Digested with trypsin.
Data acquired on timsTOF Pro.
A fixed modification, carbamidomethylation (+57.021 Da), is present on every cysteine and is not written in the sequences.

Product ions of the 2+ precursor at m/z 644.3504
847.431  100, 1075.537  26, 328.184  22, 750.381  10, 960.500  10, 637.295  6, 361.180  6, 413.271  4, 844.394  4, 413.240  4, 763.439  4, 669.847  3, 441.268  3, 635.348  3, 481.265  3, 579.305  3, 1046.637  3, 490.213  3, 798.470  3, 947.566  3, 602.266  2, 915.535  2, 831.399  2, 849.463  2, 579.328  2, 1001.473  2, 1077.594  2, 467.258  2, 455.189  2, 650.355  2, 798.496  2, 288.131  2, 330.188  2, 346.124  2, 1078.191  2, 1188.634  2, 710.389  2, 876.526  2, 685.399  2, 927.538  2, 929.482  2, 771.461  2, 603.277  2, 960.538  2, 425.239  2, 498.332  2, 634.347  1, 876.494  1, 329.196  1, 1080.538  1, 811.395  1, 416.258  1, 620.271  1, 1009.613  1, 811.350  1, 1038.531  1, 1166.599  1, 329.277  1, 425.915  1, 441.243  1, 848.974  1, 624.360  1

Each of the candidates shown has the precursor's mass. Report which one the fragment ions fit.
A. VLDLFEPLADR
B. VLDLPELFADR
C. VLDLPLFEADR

C fits best.

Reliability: 0.99
Interpreted peaks: b3 at 328.184, y3 at 361.180, a4 at 413.271, b4 at 441.268, y4 at 490.213, y5-NH3 at 620.271, precursor-H2O++ at 635.348, y5 at 637.295, y6 at 750.381, b7 at 798.470, y7 at 847.431, y8 at 960.500, y9 at 1075.537, y10 at 1188.634
Probable second peptide in the scan: EIVALIAYIQR (2+, m/z 644.88): b4 at 413.240, y3 at 416.258, y5 at 650.355, y6 at 763.439, y7 at 876.526, y8 at 947.566